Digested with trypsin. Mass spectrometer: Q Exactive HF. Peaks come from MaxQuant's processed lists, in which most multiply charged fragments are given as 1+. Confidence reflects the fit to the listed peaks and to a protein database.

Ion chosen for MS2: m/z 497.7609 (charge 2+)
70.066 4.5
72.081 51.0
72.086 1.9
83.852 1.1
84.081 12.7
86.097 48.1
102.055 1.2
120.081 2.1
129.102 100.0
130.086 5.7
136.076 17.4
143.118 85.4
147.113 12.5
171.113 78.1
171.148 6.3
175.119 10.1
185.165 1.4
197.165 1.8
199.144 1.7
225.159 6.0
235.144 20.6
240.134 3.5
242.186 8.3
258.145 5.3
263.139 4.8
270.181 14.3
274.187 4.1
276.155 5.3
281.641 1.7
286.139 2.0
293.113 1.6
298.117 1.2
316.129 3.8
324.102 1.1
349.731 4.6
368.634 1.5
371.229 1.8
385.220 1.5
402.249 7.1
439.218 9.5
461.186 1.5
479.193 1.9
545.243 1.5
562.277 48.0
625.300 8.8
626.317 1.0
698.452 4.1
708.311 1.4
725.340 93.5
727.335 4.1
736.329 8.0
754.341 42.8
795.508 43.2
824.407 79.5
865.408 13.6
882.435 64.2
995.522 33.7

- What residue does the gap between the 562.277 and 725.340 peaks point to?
  The residue mass of tyrosine (Y) is 163.063, which matches the gap of 163.063.

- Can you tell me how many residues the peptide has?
  It contains 8 residues.

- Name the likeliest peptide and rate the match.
  AVVYC(+57.02)QVR (confidence 0.99)

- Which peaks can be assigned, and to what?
  72.081: Imm-V; 136.076: Imm-Y; 143.118: a2; 171.113: b2; 171.148: int VV-CO; 175.119: y1; 199.144: int VV; 235.144: int VY-CO; 242.186: a3; 263.139: int VY; 270.181: b3; 274.187: y2; 281.641: y4²⁺; 324.102: int YC(+57.02); 385.220: y3-NH3; 402.249: y3; 562.277: y4; 708.311: y5-NH3; 725.340: y5; 824.407: y6

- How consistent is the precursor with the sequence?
  The calculated value is m/z 497.7606, and the resulting error is +0.7 ppm.

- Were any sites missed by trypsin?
  None were missed.

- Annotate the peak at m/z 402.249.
  m/z 402.249 is identified as y3, representing the last 3 residues (QVR), charge 1+.

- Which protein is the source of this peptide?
  Phragmoplastin DRP1C (DRP1C, Q8LF21), residues 548 to 555.